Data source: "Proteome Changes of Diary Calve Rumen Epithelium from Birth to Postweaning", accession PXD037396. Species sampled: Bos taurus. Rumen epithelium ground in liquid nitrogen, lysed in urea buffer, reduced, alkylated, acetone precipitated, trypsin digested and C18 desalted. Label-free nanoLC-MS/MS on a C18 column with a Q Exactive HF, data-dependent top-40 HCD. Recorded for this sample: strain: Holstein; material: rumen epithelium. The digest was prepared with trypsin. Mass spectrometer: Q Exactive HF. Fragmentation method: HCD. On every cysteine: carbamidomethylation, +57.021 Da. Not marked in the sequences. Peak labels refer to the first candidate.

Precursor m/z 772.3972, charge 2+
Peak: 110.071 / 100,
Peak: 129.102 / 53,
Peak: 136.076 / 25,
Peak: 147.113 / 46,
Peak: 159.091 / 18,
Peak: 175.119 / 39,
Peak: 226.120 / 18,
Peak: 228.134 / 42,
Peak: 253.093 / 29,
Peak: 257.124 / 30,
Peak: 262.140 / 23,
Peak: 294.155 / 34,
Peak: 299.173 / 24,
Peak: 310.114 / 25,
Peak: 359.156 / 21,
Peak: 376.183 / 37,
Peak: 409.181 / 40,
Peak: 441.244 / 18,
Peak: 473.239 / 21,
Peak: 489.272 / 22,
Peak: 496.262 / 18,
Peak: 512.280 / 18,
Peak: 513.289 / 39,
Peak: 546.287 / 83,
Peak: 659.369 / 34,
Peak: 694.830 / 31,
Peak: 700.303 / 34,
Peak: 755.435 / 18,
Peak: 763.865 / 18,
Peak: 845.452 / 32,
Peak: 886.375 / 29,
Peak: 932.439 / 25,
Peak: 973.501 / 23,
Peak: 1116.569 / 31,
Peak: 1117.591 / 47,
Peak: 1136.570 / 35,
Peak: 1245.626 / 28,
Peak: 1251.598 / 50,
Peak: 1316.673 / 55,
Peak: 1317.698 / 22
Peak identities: 175.119 = y(1) | 1116.569 = y(10) | 1245.626 = y(11) | 1316.673 = y(12) | 228.134 = b(2) | 299.173 = b(3)
Assignment: VQAQ[Deamidated]GCALQVAELR
Est. probability: 50%
Lower-ranked matches: none